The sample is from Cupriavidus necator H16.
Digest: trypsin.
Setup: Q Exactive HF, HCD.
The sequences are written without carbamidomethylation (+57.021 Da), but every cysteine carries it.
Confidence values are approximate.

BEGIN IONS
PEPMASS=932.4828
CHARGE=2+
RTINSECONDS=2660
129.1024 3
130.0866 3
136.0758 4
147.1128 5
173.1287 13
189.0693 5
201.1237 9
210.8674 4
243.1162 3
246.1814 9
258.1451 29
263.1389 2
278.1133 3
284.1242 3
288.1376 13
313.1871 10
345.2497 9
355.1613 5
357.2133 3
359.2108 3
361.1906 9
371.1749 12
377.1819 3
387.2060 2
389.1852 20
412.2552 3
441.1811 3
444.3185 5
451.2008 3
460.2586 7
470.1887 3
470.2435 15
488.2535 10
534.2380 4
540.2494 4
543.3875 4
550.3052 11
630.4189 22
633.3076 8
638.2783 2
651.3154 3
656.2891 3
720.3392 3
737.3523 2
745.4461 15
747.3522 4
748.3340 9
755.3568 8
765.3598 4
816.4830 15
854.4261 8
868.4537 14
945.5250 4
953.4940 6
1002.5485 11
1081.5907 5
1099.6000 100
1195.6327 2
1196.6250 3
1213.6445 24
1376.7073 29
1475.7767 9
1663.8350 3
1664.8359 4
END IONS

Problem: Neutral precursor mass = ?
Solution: First m/z − 1.00728, then × 2: 1862.951 Da.

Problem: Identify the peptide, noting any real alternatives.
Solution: TVGMVYNPGEAN(+0.98)SVVVVK [99%]

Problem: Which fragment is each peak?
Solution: y1 147.1128, y2 246.1814, y3 345.2497, y4 444.3185, y5 543.3875, y6 630.4189, y7 745.4461, y8 816.4830, y9 945.5250, y10 1002.5485, y11 1099.6000, y11²⁺ 550.3052, y12 1213.6445, y13 1376.7073, y14 1475.7767, y16 1663.8350, b2 201.1237, b3 258.1451, b4 389.1852, b5 488.2535, b6 651.3154, b7 765.3598, y1-H2O 129.1024, y1-NH3 130.0866, y11-H2O 1081.5907, y12-H2O 1195.6327, y12-NH3 1196.6250, b4-H2O 371.1749, b5-H2O 470.2435, b6-H2O 633.3076, b7-H2O 747.3522, b7-NH3 748.3340, a2 173.1287, a4 361.1906, a5 460.2586, int. GM 189.0693, int. VY 263.1389, int. YN 278.1133, int. PGE 284.1242, int. VGM 288.1376, int. PGEA 355.1613, int. VYN 377.1819, int. VGMV 387.2060, int. GMVY 451.2008, int. PGEAN(+0.98) 470.1887, Y immonium 136.0758, y16 M+1 1664.8359

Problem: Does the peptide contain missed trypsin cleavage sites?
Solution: The peptide contains none.

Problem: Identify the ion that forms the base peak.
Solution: At m/z 1099.6000 the ion is y11, which denotes the last 11 residues (PGEANSVVVVK), charge 1+.

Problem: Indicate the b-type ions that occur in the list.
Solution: b2, b3, b4, b5, b6 and b7.